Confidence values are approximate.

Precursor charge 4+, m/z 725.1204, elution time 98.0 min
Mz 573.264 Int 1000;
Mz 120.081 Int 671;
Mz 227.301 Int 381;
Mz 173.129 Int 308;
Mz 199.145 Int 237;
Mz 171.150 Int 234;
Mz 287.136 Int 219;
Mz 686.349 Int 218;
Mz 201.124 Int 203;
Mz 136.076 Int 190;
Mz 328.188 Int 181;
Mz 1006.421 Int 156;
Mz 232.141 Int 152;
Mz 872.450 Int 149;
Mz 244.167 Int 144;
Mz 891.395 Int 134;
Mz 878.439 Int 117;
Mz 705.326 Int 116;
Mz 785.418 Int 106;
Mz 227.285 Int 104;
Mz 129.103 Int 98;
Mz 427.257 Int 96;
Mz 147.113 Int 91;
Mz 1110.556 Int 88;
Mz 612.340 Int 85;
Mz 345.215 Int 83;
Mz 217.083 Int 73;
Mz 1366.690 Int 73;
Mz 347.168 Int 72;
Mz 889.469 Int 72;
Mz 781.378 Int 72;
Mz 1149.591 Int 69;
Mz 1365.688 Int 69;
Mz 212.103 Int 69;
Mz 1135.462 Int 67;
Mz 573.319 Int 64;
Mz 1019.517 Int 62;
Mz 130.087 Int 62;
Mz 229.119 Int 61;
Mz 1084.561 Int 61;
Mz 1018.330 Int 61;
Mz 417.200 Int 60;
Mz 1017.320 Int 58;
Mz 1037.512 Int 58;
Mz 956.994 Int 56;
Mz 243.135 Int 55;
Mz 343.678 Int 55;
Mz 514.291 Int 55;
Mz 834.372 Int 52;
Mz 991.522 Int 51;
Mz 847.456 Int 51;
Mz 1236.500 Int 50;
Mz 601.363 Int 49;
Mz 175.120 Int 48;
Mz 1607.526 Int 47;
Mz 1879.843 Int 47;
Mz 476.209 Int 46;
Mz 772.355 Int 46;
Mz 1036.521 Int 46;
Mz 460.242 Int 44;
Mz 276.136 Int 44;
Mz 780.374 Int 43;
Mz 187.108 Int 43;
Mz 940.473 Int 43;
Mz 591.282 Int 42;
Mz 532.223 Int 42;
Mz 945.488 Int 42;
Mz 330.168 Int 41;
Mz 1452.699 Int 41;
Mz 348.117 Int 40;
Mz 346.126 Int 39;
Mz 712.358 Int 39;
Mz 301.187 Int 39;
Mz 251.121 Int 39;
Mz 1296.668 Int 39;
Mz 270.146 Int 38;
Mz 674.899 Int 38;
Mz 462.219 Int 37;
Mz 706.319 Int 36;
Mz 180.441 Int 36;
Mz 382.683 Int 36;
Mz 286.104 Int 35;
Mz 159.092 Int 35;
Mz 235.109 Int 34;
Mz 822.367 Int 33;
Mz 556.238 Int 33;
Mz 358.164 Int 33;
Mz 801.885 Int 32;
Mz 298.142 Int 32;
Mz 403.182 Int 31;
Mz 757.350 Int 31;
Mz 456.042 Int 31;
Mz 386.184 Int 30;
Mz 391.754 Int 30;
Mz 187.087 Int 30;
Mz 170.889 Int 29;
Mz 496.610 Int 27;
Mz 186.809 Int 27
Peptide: VVEVSTDPSAPSRPVDELFSVIPEDGR
Match confidence: 0.99
Modifications: none
Backbone bonds with an ion: 15 of 26
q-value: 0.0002
Precursor neutral mass: 2896.452 Da
Order not fixed by the main ion series: T6-D7, P8-A10, P11-L18
Fragment ions: y1 at 175.120, y2 at 232.141, y3 at 347.168, y4 at 476.209, y5 at 573.264, y5²⁺ at 287.136, y6 at 686.349, y6²⁺ at 343.678, y7 at 785.418, y8 at 872.450, y9 at 1019.517, y17²⁺ at 956.994, y20²⁺ at 1084.561, b2 at 199.145, b3 at 328.188, b4 at 427.257, b5 at 514.291, y5-NH3 at 556.238, b7-H2O at 712.358, a2 at 171.150, int VS at 187.108, int VE-CO at 201.124, int TD at 217.083, int VE at 229.119, int FS at 235.109, int EL at 243.135, int DEL at 358.164, int VSTD at 403.182, int EVST at 417.200, imm. F at 120.081

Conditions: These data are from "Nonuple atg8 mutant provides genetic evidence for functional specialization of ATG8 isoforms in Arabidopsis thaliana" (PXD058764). The sample was sourced from Arabidopsis thaliana. Conditions of this sample: strain: Col-0; material: seedlings, 7-day-old; extract: streptavidin pull-down of biotinylated proteins, on-bead trypsin digest. Protease used: trypsin. The spectra come from Orbitrap Exploris 480, and fragmentation was by HCD.